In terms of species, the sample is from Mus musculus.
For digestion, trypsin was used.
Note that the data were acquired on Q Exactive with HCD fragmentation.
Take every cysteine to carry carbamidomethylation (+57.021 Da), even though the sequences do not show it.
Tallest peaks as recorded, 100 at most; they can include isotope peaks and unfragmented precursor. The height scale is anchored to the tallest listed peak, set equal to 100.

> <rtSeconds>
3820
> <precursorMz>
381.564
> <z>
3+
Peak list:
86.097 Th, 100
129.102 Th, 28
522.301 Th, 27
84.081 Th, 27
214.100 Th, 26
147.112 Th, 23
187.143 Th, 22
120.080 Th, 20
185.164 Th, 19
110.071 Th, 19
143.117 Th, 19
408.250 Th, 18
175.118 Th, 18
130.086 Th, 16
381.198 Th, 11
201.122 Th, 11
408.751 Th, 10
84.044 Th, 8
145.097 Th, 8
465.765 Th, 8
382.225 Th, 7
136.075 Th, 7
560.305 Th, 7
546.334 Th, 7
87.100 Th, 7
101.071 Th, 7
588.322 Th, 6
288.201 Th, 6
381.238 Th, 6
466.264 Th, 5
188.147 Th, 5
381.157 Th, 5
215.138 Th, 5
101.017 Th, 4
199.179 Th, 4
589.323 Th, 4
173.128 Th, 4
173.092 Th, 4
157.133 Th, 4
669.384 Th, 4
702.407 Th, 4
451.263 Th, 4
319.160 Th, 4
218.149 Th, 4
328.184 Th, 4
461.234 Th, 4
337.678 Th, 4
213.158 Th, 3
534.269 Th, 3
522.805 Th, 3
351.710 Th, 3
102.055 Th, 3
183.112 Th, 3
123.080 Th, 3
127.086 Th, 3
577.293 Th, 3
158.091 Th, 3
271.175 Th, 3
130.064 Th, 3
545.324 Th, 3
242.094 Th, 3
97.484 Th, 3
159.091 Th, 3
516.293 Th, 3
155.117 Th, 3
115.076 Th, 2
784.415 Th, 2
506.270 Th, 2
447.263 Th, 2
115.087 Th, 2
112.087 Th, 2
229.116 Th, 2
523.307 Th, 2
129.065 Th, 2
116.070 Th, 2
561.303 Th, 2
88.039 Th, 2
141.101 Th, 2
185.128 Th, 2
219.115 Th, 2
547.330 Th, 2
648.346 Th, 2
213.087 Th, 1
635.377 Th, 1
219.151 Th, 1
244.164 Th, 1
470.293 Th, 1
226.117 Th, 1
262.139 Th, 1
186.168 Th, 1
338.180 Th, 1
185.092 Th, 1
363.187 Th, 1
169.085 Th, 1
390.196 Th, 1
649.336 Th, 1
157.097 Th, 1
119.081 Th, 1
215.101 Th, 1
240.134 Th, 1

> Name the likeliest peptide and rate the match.
1. VIDIK(+14.02)VAAGDK: 0.90

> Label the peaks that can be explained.
* 86.097 = immonium L/I
* 129.102 = y1-H2O
* 522.301 = y10^2+
* 84.081 = immonium K-NH3
* 147.112 = y1
* 185.164 = a2
* 408.250 = y8^2+
* 130.086 = y1-NH3
* 408.751 = y8^2+ iso1
* 465.765 = y9^2+
* 560.305 = y6
* 87.100 = immonium L/I iso1
* 466.264 = y9^2+ iso1
* 702.407 = y7
* 319.160 = y3
* 328.184 = b3
* 461.234 = y5
* 213.158 = b2
* 522.805 = y10^2+ iso1
* 351.710 = y7^2+
* 523.307 = y10^2+ iso2
* 561.303 = y6 iso1
* 88.039 = immonium D
* 470.293 = internal-DIK(+14.02)V
* 262.139 = y2
* 186.168 = a2 iso1
* 390.196 = y4

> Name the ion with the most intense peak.
The peak at m/z 86.097 is the ion immonium L/I, which here means the immonium ion of leucine or isoleucine.

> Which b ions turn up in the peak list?
b2 and b3.

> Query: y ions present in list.
y1, y2, y3, y4, y5, y6, y7, y8, y9 and y10.

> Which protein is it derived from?
Pyruvate carboxylase, mitochondrial (Pc, Q05920), residues 1120 to 1130 (not unique: other genes encoding it, 1).